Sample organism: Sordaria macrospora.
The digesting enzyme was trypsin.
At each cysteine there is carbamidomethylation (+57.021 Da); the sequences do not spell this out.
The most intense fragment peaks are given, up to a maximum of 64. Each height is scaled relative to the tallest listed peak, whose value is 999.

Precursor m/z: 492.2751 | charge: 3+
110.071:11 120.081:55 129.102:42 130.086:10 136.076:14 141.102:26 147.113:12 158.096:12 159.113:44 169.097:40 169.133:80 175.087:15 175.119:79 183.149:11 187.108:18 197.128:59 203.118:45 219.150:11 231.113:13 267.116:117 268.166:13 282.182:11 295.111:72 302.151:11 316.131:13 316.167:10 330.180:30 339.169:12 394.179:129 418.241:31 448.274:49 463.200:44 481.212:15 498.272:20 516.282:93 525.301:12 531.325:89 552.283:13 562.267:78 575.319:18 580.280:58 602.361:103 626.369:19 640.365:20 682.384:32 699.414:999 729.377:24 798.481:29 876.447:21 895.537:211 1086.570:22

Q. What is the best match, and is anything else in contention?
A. {"M[Oxidation]FVSVPVPALKDR": "firm, 99%"}

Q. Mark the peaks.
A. y6 at 699.41 | y8 at 895.54 | b3 at 394.18 | a2 at 267.12 | y5 at 602.36 | b5-CH4SO at 516.28 | y4 at 531.33 | internal VP-CO at 169.13 | y1 at 175.12 | b5-H2O at 562.27 | b2 at 295.11 | internal VP at 197.13 | b5 at 580.28 | F immonium at 120.08 | y8^2+ at 448.27 | internal VS-CO at 159.11 | b4-H2O at 463.20 | internal PA at 169.10 | y6-NH3 at 682.38 | y3 at 418.24 | b3-CH4SO at 330.18 | y7 at 798.48 | internal PA-CO at 141.10 | internal VS at 187.11 | b4 at 481.21 | internal VPA at 268.17 | b2-CH4SO at 231.11 | a5 at 552.28 | internal PALKD at 525.30 | internal PAL at 282.18

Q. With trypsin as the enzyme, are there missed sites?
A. 1: after K11.

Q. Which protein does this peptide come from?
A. Prefoldin subunit 1 (SMACR_00480, A0A8S8ZX62), residues 66 to 78.

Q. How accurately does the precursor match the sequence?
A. The calculated value is m/z 492.2744, and the resulting error is +1.4 ppm.